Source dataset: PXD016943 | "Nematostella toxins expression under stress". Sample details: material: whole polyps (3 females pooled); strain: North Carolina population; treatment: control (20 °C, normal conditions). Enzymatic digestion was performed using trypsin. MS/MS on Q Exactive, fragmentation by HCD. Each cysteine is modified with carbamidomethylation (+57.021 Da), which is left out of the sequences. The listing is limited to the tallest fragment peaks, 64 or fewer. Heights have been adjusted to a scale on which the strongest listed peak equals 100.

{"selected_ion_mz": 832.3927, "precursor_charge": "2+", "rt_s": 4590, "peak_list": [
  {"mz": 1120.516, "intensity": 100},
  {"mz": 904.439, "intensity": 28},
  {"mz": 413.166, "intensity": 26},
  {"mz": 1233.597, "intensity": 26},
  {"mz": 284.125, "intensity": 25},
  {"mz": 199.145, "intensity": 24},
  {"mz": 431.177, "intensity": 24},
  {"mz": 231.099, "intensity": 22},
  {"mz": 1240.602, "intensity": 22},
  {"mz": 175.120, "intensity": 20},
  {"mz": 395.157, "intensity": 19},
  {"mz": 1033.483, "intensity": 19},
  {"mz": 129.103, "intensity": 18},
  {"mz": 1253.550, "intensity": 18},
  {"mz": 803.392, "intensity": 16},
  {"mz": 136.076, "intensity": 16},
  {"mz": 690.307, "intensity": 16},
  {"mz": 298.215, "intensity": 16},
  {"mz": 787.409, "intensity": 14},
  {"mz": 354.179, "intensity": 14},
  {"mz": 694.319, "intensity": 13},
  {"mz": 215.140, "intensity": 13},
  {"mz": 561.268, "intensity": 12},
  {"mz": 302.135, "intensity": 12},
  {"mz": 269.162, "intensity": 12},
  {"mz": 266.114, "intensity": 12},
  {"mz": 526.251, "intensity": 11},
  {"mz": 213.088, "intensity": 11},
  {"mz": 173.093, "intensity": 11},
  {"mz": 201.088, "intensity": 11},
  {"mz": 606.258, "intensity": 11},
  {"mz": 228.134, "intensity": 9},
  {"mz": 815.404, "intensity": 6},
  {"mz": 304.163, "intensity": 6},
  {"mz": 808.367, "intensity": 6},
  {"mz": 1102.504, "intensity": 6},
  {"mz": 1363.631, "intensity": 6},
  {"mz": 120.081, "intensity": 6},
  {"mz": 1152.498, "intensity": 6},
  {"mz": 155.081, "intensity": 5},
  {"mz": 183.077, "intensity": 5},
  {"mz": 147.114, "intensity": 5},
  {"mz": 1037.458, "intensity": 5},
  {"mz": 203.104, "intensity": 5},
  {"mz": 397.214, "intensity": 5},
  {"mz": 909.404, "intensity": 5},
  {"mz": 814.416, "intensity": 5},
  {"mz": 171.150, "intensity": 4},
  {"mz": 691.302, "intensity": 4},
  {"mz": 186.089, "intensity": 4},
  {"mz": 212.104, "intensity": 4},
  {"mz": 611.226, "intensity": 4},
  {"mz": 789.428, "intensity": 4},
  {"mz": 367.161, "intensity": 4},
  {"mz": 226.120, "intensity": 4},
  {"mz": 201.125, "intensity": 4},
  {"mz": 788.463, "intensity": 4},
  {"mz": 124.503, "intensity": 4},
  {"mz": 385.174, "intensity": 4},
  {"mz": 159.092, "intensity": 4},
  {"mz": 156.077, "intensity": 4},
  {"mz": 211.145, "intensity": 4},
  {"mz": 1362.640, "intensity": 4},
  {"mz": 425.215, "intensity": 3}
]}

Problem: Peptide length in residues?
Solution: Number of residues: 14.

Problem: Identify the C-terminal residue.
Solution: The residue is arginine (R).

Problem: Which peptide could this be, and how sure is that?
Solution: EATEISETLEQEER
Assignment confidence: 99%
Next best: none close

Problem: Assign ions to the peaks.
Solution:
- y1, 175.12
- y2, 304.16
- y4, 561.27
- y5, 690.31
- y6, 803.39
- y7, 904.44
- y8, 1033.48
- y9, 1120.52
- y10, 1233.60
- y11, 1362.64
- b2, 201.09
- b3, 302.14
- b4, 431.18
- y9-H2O, 1102.50
- b2-H2O, 183.08
- b3-H2O, 284.13
- b4-H2O, 413.17
- b5-H2O, 526.25
- a2, 173.09
- internal IS, 201.13
- internal TE-CO, 203.10
- internal TE-H2O, 213.09
- internal TL, 215.14
- internal TE, 231.10
- y11 isotope, 1363.63

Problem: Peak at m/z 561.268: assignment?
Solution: That peak, m/z 561.268, is y4: the last 4 residues (QEER), charge 1+.

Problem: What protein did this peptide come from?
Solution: 14-3-3 domain-containing protein (NEMVEDRAFT_v1g184113, A7S0E0), residues 29 to 42.